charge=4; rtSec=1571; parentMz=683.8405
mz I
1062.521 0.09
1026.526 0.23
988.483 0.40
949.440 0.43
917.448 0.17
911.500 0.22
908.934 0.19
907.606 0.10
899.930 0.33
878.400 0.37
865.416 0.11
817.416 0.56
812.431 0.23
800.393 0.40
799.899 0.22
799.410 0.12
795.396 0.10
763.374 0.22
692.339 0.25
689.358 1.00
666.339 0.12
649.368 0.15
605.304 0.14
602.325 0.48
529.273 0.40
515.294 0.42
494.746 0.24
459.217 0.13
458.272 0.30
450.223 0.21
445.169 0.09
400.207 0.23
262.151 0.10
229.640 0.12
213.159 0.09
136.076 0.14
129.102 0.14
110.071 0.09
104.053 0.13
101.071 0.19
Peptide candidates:
  LVIHDAYVDKPMSEMSVQSSGPVSR: near certain, 99%
PTMs: none | Chemical formula: C117H190N32O39S2 | Calculated monoisotopic mass: 2731.3309 Da | Error: +0.7 ppm | Cleavages seen: 14 of 24 | Protein match: Glycosyl hydrolase family 98 putative carbohydrate binding module (Amuc_1438, B2UKY7)
Marked peaks: imm(Q) = 101.071, imm(M) = 104.053, imm(H) = 110.071, imm(Y) = 136.076, b2 = 213.159, y4^2+ = 229.640, y2 = 262.151, y8-H2O^2+ = 400.207, y4 = 458.272, y5 = 515.294, y6 = 602.325, b6 = 649.368, y7 = 689.358, y8-H2O = 799.410, b14^2+ = 799.899, y8-NH3 = 800.393, b7 = 812.431, y8 = 817.416, b15^2+ = 865.416, b16-H2O^2+ = 899.930, b16^2+ = 908.934, b8 = 911.500, b9 = 1026.526
Probable second peptide in the scan: LRDGYPGSAALADAYPDAAR, charge 3, m/z 684.01; its peaks: y5 = 529.273, b5 = 605.304, y6 = 692.339, y7 = 763.374, y8 = 878.400, b9 = 917.448, y9 = 949.440, b10 = 988.483, y10 = 1062.521

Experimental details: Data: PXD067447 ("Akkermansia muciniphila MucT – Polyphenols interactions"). The sample analysed here came from Akkermansia muciniphila ATCC BAA-835. Sample conditions: strain: MucT (ATCC BAA-835); material: cells; medium: basal medium; treatment: vehicle control; time: 21 h. Proteolysis: trypsin. The instrument in this experiment was Orbitrap Exploris 480; ions were fragmented by HCD.